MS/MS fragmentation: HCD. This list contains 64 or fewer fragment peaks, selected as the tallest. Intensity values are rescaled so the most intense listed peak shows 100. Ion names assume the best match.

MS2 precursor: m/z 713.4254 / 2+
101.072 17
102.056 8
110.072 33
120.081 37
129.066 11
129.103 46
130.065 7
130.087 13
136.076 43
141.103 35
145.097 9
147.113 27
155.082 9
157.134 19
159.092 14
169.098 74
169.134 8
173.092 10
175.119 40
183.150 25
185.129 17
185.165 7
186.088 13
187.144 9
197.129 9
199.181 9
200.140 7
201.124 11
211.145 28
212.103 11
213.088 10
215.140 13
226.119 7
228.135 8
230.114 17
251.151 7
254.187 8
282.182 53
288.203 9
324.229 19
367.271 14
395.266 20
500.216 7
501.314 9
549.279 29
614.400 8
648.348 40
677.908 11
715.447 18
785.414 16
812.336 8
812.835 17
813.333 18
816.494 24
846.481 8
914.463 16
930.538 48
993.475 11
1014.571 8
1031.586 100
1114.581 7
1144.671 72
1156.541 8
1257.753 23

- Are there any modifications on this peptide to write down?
  No reportable modification.

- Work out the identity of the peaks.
  175.119: y1 | 288.203: y2 | 501.314: y4 | 614.400: y5 | 715.447: y6 | 816.494: y7 | 930.538: y8 | 1031.586: y9 | 1144.671: y10 | 1257.753: y11 | 677.908: y12^2+ | 169.098: b2 | 282.182: b3 | 395.266: b4 | 141.103: a2 | 254.187: a3 | 367.271: a4 | 183.150: int(PI-CO) | 187.144: int(LT-CO) | 197.129: int(LT-H2O) | 200.140: int(LN-CO) | 211.145: int(PI) | 215.140: int(LT) | 228.135: int(LN) | 324.229: int(PIL)

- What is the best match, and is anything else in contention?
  {"APILTNTTLNVIR": "99%"}

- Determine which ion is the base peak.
  Peak m/z 1031.586 -> y9: the last 9 residues (TNTTLNVIR), charge 1+.

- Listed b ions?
  b2, b3 and b4.

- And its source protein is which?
  Syndetin (VPS50, Q96JG6), residues 604 to 616.

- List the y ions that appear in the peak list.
  y1, y2, y4, y5, y6, y7, y8, y9, y10, y11 and y12.